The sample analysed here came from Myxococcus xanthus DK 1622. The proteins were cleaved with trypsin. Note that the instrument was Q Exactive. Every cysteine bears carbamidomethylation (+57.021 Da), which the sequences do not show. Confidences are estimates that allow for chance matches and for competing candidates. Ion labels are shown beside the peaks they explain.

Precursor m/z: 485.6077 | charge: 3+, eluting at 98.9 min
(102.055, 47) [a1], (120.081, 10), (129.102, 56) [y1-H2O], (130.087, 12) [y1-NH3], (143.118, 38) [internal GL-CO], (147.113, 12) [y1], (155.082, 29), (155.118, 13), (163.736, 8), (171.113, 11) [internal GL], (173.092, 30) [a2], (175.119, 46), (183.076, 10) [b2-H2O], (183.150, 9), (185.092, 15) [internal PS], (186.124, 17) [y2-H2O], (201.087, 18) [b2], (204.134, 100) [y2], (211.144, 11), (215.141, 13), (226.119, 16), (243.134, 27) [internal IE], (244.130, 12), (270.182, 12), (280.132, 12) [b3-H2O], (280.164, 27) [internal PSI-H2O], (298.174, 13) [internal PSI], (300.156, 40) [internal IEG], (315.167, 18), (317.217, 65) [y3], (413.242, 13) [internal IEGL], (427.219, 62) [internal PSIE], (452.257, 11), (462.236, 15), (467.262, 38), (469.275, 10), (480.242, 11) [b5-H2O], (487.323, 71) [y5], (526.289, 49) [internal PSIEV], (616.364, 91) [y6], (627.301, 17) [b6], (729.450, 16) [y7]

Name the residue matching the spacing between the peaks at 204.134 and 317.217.
The gap comes to 113.083. The residue that fits is leucine or isoleucine (L/I), residue mass 113.084.

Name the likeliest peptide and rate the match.
EAPSIEVIEGLIGK
Match probability: 98%